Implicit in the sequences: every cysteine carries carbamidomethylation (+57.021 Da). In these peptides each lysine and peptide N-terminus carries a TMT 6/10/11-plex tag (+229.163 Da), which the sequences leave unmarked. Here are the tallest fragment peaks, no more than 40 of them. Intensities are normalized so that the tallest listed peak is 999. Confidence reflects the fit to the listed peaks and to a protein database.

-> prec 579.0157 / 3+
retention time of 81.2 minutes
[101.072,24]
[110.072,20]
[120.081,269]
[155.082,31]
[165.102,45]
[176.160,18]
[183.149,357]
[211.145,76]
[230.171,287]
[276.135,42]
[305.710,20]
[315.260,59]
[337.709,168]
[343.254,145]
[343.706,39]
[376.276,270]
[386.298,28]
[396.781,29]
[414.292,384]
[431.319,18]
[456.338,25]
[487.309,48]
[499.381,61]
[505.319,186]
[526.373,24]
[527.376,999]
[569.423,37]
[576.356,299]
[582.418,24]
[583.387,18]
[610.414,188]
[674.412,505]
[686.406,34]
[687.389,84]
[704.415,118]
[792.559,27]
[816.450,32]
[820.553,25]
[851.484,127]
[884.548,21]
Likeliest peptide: IALM(+15.99)PLFQAEK (prob. 99%)
Formula: C75[13C]8H137N15[15N]2O20S; Calculated monoisotopic mass: 1734.0156 Da; Precursor mass error: +5.6 ppm; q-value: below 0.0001; Protein match: NADH dehydrogenase [ubiquinone] 1 alpha subcomplex subunit 13 (Ndufa13, Q9ERS2); Organism: Mus musculus; Observed mass: 1734.025 Da
Ion assignments:
101.072,imm(Q)
120.081,imm(F)
183.149,int(PL-CO)
211.145,int(PL)
230.171,tag ion
276.135,int(FQ)
315.260,a1
343.254,b1
343.706,y4-H2O++
376.276,y1
386.298,a2
414.292,b2
487.309,y2-H2O
499.381,a3
505.319,y2
527.376,b3
576.356,y3
610.414,b4-CH4SO
674.412,b4
686.406,y4-H2O
687.389,y4-NH3
704.415,y4
820.553,b6-CH4SO
851.484,y5
884.548,b6

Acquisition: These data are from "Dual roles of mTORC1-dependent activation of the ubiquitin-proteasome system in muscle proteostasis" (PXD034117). The sample analysed here came from Mus musculus. Recorded for this sample: material: skeletal muscle. The digest was prepared with trypsin. Acquisition instrument: Q Exactive HF.